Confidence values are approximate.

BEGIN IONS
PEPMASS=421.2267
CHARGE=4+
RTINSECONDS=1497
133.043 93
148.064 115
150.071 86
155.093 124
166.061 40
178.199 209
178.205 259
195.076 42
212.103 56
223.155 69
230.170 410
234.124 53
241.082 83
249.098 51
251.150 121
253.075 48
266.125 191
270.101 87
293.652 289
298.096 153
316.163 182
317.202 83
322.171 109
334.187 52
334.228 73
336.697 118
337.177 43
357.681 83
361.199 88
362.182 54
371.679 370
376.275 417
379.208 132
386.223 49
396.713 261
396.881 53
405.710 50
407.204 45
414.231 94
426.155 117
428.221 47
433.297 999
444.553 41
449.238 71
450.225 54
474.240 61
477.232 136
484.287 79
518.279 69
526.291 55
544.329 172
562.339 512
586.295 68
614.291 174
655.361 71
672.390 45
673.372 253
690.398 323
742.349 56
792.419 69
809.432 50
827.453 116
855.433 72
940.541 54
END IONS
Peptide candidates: not identified

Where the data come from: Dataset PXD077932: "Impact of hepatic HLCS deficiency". The sample analysed here came from Mus musculus. Sample conditions: run type: fraction series; material: liver; genotype: Hlcs floxed; time: 24 h fasted; tmt mix: eGFP-injected control and iCre-injected Hlcs liver knockout; fraction: 8. The digesting enzyme was trypsin. Instrument used: Orbitrap Fusion Lumos. Fragmentation used: HCD.